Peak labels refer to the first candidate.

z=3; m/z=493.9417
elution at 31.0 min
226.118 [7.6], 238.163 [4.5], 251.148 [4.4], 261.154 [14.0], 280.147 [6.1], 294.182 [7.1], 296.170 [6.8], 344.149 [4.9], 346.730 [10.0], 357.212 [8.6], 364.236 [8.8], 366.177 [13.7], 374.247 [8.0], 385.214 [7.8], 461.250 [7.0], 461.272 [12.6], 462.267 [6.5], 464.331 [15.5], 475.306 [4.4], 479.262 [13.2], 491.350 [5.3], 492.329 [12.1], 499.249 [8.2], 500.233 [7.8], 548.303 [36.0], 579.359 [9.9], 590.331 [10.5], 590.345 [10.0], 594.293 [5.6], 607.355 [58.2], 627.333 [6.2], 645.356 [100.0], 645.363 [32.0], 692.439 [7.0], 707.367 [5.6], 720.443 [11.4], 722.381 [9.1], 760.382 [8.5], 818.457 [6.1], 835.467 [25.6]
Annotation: 261.154 -> y2 | 461.272 -> y4 | 548.303 -> y5 | 645.356 -> y6 | 760.382 -> y7 | 492.329 -> b4 | 607.355 -> b5 | 720.443 -> b6 | 835.467 -> b7 | 357.212 -> y3-NH3 | 475.306 -> b4-NH3 | 590.331 -> b5-NH3 | 464.331 -> a4 | 579.359 -> a5 | 251.148 -> int(IH) | 364.236 -> int(IHI) | 366.177 -> int(HID) | 479.262 -> int(IHID) | 499.249 -> int(PSSIN)
Potential peptides:
1. KIHIDIDPSSINK: confident, 99%
Molecular formula: C65H110N18O21; Theoretical neutral mass: 1478.8093 Da; Precursor error: -4.1 ppm; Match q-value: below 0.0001; Precursor neutral mass: 1478.803 Da

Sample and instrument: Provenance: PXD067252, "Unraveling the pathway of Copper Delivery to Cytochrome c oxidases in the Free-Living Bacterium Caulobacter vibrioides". Organism: Caulobacter vibrioides NA1000. The sample: strain: NA1000; material: whole cells. The protease here was trypsin. Spectrometer: timsTOF Pro.